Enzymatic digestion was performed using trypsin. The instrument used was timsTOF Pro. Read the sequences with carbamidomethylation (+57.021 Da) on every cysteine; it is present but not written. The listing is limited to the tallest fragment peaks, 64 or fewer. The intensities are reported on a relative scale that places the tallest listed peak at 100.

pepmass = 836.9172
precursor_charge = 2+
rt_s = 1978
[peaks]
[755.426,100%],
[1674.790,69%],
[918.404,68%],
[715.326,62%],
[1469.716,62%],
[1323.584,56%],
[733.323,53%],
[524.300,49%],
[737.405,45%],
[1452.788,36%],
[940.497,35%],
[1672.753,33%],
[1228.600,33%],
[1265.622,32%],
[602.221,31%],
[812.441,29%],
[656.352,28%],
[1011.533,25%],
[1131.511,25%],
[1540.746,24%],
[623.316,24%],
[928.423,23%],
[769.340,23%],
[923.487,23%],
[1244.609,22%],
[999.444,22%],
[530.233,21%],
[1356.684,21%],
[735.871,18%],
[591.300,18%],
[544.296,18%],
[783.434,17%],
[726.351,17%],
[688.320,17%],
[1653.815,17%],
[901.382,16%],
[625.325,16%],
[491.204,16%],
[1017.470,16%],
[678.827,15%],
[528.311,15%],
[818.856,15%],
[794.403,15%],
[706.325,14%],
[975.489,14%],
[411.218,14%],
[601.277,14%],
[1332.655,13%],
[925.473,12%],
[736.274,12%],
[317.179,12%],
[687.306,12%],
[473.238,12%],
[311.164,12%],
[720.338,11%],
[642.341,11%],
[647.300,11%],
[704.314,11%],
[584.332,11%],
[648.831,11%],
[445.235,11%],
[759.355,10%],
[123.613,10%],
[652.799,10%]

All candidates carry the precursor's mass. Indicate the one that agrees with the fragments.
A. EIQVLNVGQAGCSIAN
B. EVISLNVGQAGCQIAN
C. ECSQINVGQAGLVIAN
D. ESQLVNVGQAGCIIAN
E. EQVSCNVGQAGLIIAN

Option B, EVISLNVGQAGCQIAN. The number of matched b and y ions is 3 for A, 14 for B, 3 for C, 3 for D and 3 for E.

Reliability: almost certain
Ion assignments:
* 317.179 = y3
* 411.218 = b4-H2O
* 445.235 = y4
* 524.300 = b5-H2O
* 656.352 = b6
* 733.323 = y7
* 737.405 = b7-H2O
* 755.426 = b7
* 812.441 = b8
* 901.382 = y9-NH3
* 918.404 = y9
* 923.487 = b9-NH3
* 940.497 = b9
* 1011.533 = b10
* 1017.470 = y10
* 1131.511 = y11
* 1228.600 = b12
* 1244.609 = y12
* 1469.716 = b14
* 1540.746 = b15